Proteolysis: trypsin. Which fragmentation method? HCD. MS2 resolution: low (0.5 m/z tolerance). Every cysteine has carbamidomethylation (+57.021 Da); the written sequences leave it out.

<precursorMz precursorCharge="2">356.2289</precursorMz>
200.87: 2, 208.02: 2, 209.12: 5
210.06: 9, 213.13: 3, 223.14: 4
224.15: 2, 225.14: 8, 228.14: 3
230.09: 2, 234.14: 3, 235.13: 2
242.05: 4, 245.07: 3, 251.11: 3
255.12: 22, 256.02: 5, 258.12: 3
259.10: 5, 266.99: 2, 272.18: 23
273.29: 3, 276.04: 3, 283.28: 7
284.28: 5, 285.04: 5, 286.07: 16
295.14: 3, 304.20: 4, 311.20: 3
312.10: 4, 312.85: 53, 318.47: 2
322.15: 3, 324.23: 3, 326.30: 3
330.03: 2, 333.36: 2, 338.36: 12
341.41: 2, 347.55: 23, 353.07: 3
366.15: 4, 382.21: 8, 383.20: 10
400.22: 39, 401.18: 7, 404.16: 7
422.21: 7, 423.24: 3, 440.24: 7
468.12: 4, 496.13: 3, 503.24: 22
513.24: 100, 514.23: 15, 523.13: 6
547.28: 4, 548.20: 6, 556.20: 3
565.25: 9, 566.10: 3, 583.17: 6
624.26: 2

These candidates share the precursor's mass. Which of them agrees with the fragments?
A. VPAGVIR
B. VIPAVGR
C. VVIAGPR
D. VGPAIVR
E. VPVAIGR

Candidate C, VVIAGPR.

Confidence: secure
Peak annotations:
m/z 255.12: y2-17
m/z 272.18: y2
m/z 311.20: y3-18
m/z 382.21: y4-18
m/z 383.20: b4
m/z 400.22: y4
m/z 401.18: y4 iso1
m/z 422.21: b5-18
m/z 440.24: b5
m/z 513.24: y5
m/z 514.23: y5 iso1